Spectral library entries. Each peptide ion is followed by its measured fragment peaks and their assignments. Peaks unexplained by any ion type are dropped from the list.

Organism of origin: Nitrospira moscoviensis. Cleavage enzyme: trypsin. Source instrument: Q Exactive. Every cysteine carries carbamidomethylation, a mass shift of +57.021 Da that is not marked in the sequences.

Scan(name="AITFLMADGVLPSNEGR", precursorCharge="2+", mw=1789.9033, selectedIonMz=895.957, productMz=[157.133, 175.119, 185.128, 187.144, 215.138, 221.127, 232.139, 244.091, 249.122, 261.159, 268.164, 286.174, 361.183, 362.207, 415.233, 433.244, 642.283, 659.307, 772.393, 871.454, 928.482, 1043.513, 1114.543, 1245.586, 1358.655, 1359.657, 1505.745], intensity=[161, 340, 221, 566, 210, 154, 264, 280, 354, 133, 458, 351, 88, 325, 295, 257, 150, 1000, 465, 127, 807, 445, 630, 413, 107, 145, 84], label=["a2", "y1", "b2", "internal-IT-CO", "internal-IT", "internal-TF-CO", "y2", "internal-NE", "internal-TF", "internal-FL", "b3-H2O", "b3", "y3", "internal-ITF", "b4-H2O", "b4", "y6-NH3", "y6", "y7", "y8", "y9", "y10", "y11", "y12", "y13", "y13 iso1", "y14"])
Match probability: 99%